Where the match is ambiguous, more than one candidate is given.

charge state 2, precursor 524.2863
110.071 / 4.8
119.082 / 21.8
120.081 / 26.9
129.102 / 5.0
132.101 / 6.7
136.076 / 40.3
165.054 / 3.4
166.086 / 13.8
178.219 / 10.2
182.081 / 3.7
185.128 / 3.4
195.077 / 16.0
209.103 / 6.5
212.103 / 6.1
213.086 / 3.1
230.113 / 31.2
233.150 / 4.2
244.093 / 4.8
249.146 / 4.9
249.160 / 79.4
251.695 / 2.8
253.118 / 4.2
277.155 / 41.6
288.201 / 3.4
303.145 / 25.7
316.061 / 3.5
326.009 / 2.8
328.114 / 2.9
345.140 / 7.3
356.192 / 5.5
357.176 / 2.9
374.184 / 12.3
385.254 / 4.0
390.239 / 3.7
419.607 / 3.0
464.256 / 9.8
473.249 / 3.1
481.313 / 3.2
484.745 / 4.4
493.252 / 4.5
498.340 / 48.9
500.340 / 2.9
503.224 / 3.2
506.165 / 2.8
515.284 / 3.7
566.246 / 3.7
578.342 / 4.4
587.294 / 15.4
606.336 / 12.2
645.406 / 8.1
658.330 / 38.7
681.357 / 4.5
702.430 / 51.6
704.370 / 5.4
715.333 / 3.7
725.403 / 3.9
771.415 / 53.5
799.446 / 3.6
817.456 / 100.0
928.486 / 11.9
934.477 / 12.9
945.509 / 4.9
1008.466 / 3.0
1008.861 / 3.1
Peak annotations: a2+ (249.16); y7+ (771.42); b2+ (277.16); immonium Y (136.08); y6+ (658.33); immonium F (120.08); y2+ (303.15); y5+ (587.29); y1+ (166.09); y8+ (934.48); y3+ (374.18); int(AH) (209.10); int(ANVA) (356.19); immonium H (110.07); b3+ (390.24); p-H2O++ (515.28); int(IA) (185.13); y4+ (473.25)
Proposed sequence: LYIANVAHF [very high, 99%]
Elemental formula: C51H74N12O12; Calculated monoisotopic mass: 1046.5549 Da; Error: +3.0 ppm; Intensity explained: 46%; Cleavages seen: 8 of 8; Measured neutral mass: 1046.558 Da

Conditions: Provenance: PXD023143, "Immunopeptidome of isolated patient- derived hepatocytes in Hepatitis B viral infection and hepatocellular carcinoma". Biological source: Homo sapiens. Recorded for this sample: extract: HLA-I bound peptides (immunoprecipitation). A protease was not used on the sample before the peptides were measured. Recorded with HCD fragmentation (instrument: Orbitrap Fusion Lumos).